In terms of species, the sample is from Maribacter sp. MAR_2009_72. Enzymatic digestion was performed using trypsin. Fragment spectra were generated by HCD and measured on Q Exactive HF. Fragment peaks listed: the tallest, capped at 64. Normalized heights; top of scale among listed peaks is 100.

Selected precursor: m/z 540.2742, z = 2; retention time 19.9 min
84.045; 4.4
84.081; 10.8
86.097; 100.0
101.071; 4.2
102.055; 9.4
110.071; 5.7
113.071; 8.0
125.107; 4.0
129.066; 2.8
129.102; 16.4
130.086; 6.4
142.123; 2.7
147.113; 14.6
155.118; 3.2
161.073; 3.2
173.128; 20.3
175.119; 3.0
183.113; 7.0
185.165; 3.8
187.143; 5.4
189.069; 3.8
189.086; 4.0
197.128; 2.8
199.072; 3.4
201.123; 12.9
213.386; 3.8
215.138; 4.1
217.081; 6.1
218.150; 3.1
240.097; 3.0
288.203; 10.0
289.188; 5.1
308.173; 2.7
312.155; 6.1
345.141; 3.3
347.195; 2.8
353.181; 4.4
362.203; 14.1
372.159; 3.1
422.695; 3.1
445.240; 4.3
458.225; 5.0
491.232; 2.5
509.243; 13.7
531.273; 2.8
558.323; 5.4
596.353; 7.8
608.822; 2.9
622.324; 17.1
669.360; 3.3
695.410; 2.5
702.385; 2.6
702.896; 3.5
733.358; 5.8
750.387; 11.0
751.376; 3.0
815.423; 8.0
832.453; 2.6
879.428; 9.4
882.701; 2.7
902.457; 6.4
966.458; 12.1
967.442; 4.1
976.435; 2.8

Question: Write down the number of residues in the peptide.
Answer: Peptide length = 9 residues.

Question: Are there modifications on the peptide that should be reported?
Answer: Reportable modification: yes; oxidation on M6.

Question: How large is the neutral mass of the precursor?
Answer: Multiplying (m/z − 1.00728) by 2 gives a neutral mass of 1078.534 Da.

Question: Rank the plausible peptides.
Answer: LSEQLM(+15.99)SQK, 0.99

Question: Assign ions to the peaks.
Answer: 86.10 -> imm. L/I, 173.13 -> a2, 622.32 -> y5, 129.10 -> y1-18, 147.11 -> y1, 362.20 -> y3, 509.24 -> y4, 201.12 -> b2, 966.46 -> y8, 750.39 -> y6, 84.08 -> imm. K-17, 102.06 -> imm. E, 879.43 -> y7, 815.42 -> y7-64, 183.11 -> b2-18, 130.09 -> y1-17, 902.46 -> y8-64, 217.08 -> internal SE, 312.16 -> b3-18, 733.36 -> y6-17, 558.32 -> y5-64, 458.23 -> b4, 84.05 -> imm. E-18, 445.24 -> y4-64, 101.07 -> imm. Q, 189.09 -> internal SE-28, 199.07 -> internal SE-18, 345.14 -> internal SEQ, 531.27 -> prec-18^2+, 491.23 -> y4-18